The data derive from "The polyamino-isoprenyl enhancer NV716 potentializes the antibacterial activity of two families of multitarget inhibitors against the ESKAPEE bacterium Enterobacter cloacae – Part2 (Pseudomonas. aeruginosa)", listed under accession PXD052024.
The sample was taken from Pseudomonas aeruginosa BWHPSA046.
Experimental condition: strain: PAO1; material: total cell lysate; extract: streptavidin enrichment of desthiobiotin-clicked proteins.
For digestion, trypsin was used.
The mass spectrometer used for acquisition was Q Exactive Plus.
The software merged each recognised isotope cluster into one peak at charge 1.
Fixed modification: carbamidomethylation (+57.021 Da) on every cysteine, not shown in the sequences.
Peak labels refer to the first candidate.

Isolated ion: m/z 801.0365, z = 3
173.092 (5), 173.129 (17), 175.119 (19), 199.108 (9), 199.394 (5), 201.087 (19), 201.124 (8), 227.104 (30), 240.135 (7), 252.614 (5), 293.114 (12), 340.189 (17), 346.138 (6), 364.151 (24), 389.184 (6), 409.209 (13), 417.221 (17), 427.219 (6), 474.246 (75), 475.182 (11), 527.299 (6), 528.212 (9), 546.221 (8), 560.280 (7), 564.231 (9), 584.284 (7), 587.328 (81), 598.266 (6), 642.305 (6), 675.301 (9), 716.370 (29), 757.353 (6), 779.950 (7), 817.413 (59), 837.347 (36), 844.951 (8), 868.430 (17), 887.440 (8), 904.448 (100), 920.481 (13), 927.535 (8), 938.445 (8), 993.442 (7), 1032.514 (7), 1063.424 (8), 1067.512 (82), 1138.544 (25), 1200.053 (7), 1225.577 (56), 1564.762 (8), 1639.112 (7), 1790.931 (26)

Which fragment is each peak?
y1 at 175.119, y3 at 417.221, y4 at 474.246, y5 at 587.328, y6 at 716.370, y7 at 817.413, y7^2+ at 409.209, y8 at 904.448, y9 at 1067.512, y10 at 1138.544, y11 at 1225.577, y14 at 1564.762, b2 at 201.087, b3 at 364.151, b5 at 564.231, b7 at 837.347, b3-18 at 346.138, b4-18 at 475.182, b5-18 at 546.221, a2 at 173.092, internal-LS-28 at 173.129, internal-PE-28 at 199.108, internal-LS at 201.124, internal-PE at 227.104, internal-YE at 293.114, internal-LPE at 340.189, internal-PELS at 427.219

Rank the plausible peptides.
EAYEACLPELSAYSTELGQNR
Confidence: 99%

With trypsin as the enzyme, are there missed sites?
Missed sites: 0.

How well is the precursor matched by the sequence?
The m/z calculates to 801.0374, so the error is -1.1 ppm.

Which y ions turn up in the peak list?
y1, y3, y4, y5, y6, y7, y8, y9, y10, y11 and y14.

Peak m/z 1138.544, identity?
Assignment for m/z 1138.544: y10, i.e. the last 10 residues (AYSTELGQNR), charge 1+.